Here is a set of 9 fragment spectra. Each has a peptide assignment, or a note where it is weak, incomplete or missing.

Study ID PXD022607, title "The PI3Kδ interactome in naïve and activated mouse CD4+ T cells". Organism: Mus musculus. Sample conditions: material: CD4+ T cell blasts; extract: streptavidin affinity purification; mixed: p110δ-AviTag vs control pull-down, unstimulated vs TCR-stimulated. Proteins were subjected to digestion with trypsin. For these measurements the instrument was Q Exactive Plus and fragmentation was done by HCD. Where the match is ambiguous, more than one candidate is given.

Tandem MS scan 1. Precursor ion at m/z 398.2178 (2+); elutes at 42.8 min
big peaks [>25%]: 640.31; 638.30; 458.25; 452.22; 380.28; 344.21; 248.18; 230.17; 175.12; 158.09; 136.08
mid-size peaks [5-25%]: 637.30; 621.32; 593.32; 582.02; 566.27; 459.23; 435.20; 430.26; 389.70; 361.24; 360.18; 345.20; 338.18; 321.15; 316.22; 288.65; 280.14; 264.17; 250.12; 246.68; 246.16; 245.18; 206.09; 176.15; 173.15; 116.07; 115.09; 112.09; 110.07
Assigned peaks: -
Leading candidate: unknown

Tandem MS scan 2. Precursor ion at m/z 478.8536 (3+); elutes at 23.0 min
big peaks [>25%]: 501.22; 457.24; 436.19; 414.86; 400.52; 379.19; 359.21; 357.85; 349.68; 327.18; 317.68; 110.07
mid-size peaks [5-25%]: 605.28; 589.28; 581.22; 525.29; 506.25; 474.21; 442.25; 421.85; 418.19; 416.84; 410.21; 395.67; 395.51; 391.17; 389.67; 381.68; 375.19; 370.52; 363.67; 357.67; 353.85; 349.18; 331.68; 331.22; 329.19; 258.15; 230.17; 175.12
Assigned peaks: -
Leading candidate: unassigned

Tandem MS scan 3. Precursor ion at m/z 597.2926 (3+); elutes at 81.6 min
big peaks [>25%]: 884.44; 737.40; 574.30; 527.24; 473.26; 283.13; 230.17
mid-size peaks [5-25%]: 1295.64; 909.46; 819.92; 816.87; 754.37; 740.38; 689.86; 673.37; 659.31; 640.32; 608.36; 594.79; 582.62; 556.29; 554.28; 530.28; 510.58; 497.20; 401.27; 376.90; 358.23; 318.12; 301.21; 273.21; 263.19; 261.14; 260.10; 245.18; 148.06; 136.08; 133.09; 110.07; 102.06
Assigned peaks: -
Leading candidate: unidentified

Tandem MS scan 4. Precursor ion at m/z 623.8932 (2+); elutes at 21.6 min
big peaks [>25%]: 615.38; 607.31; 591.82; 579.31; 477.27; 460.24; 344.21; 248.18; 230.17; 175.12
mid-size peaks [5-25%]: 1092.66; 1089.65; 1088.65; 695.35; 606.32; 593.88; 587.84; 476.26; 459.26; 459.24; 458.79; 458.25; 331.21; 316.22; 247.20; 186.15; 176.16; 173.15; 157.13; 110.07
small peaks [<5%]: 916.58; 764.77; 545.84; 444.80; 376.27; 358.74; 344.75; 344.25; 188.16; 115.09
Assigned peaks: -
Leading candidate: not identified

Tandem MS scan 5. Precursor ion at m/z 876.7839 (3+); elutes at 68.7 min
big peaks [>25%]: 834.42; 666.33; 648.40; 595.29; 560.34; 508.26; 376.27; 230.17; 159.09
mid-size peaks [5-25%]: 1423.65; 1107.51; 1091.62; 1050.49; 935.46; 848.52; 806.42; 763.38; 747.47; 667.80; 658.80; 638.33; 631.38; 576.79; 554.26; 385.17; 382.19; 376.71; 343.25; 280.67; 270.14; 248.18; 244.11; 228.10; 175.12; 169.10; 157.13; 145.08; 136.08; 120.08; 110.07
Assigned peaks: -
Leading candidate: no peptide assigned

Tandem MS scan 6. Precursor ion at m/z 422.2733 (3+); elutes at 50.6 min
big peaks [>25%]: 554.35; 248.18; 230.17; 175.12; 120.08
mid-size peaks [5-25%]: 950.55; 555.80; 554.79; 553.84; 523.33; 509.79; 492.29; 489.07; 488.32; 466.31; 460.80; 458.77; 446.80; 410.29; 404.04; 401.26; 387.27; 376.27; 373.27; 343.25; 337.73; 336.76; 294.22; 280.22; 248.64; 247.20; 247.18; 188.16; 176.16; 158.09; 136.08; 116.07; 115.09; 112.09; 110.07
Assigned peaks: {"112.09": "Imm-R-NH3", "120.08": "Imm-F", "158.09": "y1-NH3", "175.12": "y1", "230.17": "whole tag", "294.22": "b1 2+", "337.73": "b2 2+", "387.27": "b3 2+", "460.80": "b4 2+", "492.29": "y4"}
Leading candidate: [+229.1629]-K[+229.1629]SVFIGR - 0.80; something unlisted - 0.20

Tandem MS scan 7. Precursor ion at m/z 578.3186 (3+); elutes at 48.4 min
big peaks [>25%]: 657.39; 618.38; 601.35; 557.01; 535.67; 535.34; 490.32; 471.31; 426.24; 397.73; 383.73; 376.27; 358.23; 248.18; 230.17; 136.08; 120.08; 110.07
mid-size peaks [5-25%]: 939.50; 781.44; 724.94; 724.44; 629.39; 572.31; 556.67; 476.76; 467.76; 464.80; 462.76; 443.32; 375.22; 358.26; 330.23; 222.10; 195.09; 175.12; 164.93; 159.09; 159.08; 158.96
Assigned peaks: {"110.07": "Imm-H", "136.08": "Imm-Y", "159.08": "internal-GT", "159.09": "Imm-W", "195.09": "internal-HG", "230.17": "whole tag", "330.23": "a1", "358.23": "b1", "358.26": "y1-H2O", "376.27": "y1", "397.73": "b4 2+", "426.24": "b5 2+", "443.32": "a2", "467.76": "b6-H2O 2+", "471.31": "b2", "476.76": "b6 2+", "490.32": "y2", "572.31": "parent-H2O 3+", "601.35": "y3-NH3", "618.38": "y3", "629.39": "a3", "657.39": "b3", "781.44": "y4", "939.50": "y6"}
Leading candidate: [+229.1629]-QLWHGTYQNK[+229.1629] - 0.99
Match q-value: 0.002

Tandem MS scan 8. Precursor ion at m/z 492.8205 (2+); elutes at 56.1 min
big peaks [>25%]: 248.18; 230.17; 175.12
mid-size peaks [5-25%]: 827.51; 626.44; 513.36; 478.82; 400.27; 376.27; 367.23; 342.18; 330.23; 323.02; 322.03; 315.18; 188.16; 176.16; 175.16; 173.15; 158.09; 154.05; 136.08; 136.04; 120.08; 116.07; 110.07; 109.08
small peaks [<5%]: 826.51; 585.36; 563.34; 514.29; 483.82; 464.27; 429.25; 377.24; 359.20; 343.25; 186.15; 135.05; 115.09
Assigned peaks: {"158.09": "y1-NH3", "175.12": "y1", "230.17": "whole tag", "342.18": "y3-NH3", "359.20": "y3", "400.27": "b2", "483.82": "parent-H2O 2+", "513.36": "b3", "626.44": "b4"}
Leading candidate: [+229.1629]-GLLLPSR - 0.50; something unlisted - 0.50

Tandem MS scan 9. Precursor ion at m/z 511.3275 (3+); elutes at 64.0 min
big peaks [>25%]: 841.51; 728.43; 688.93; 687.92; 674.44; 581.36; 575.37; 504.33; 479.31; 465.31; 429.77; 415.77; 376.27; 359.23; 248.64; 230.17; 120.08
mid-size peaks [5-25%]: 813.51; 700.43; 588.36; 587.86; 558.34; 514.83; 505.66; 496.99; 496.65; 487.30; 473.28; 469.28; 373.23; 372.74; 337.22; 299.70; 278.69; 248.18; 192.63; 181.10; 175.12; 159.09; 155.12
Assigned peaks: {"230.17": "whole tag", "376.27": "y1", "415.77": "y5 2+", "473.28": "y6 2+", "487.30": "y2-NH3", "504.33": "y2", "505.66": "parent-NH3 3+", "558.34": "y3-NH3", "575.37": "y3", "674.44": "y4", "813.51": "y5-NH3"}
Leading candidate: [+229.1629]-K[+229.1629]DRVAQK[+229.1629] - 0.65; [+229.1629]-K[+229.1629]ELQAAGK[+229.1629] - 0.25
The fragments do not clearly separate these candidates.